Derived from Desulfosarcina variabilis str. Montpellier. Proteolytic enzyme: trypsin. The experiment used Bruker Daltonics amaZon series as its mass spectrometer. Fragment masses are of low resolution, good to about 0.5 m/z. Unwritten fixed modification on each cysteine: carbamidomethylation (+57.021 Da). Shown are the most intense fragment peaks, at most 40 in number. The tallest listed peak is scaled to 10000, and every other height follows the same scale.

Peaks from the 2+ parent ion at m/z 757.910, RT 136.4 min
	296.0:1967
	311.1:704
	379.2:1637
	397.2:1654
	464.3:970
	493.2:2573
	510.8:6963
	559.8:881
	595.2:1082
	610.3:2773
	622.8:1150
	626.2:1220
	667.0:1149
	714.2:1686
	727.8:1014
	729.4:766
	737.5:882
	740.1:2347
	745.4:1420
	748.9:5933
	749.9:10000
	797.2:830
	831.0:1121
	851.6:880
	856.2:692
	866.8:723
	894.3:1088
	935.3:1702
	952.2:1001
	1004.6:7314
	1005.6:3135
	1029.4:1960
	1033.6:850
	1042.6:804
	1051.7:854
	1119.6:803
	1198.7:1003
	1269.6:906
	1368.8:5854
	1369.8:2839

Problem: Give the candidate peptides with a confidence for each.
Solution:
#1 (-17.03)-QAITNPENTVFAVK, 99%

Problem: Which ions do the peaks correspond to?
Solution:
  296.0 b3
  379.2 b4-H2O
  397.2 b4
  464.3 y4
  493.2 b5-H2O
  559.8 y10++
  610.3 y11++
  667.0 y12++
  737.5 b7
  748.9 prec-H2O++
  851.6 b8
  1004.6 y9
  1005.6 y9 isotope
  1033.6 b10-H2O
  1051.7 b10
  1198.7 b11
  1269.6 b12
  1368.8 b13
  1369.8 b13 isotope

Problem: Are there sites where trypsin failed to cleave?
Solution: No missed sites.

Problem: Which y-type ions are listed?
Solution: y4, y9, y10, y11 and y12.

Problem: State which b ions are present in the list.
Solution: b3, b4, b7, b8, b10, b11, b12 and b13.